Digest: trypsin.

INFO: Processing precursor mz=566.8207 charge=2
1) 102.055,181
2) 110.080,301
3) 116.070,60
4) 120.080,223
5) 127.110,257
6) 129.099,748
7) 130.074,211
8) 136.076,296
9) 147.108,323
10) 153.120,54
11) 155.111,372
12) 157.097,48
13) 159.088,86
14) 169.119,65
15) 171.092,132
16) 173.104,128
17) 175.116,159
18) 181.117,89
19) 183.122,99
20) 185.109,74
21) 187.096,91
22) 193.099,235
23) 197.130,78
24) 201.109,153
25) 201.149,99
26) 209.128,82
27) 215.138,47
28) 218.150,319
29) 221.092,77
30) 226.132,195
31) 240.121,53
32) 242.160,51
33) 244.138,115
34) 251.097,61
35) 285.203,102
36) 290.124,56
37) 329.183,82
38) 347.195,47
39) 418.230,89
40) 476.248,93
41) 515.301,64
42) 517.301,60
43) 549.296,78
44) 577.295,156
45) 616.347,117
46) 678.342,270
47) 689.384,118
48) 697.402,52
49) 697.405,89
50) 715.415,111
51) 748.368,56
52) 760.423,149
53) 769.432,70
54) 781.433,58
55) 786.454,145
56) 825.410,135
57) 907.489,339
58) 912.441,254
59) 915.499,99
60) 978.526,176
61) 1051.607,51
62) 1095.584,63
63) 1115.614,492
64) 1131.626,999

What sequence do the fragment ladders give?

The 2+ precursor at m/z 566.8207 corresponds to a neutral mass of 1131.627 Da.

Starting from water plus a proton (19.018), the y series reads from the C-terminus:
y2 218.150: +199.132 = possibly A + K
y3 347.195: +129.045 = E
y4 418.230: +71.035 = A
y5 517.301: +99.071 = V
y7 689.384: +172.083 = possibly A + T
y8 760.423: +71.039 = A
y9 907.489: +147.066 = F
y10 978.526: +71.037 = A
Delta mass, final y ion to intact peptide (MH+): 154.11 = K with the terminal +26.02

For the b series, read from the N-terminus and start from a proton (1.007):
b(n) 515.301: +514.294 = a gap that this step does not resolve
b(n) 616.347: +101.046 = T
b(n) 715.415: +99.068 = V
b(n) 786.454: +71.039 = A
b(n) 915.499: +129.045 = E
The gap from the last b ion to the whole peptide (MH+, less water) is 199.12, which corresponds to possibly A + K

From b 515.301, y 689.384 and the neutral mass: 71.04 = A

From these steps alone: [Delta:H(2)C(2)]-KAFAATVAE[gap 199.132].

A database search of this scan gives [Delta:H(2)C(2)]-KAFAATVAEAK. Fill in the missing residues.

Gap 199.132 -> AK (199.132)
Calculated mass 1131.629 Da; observed 1131.627 Da.

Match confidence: 90%
Assignments: immonium E (102.06); immonium F (120.08); b2-NH3 (209.13); y2 (218.15); y3-H2O (329.18); y3 (347.20); y4 (418.23); b5 (515.30); y5 (517.30); b6 (616.35); y7 (689.38); b7-H2O (697.40); b7 (715.42); y8 (760.42); b8-NH3 (769.43); b8 (786.45); y9 (907.49); b9 (915.50); y10 (978.53)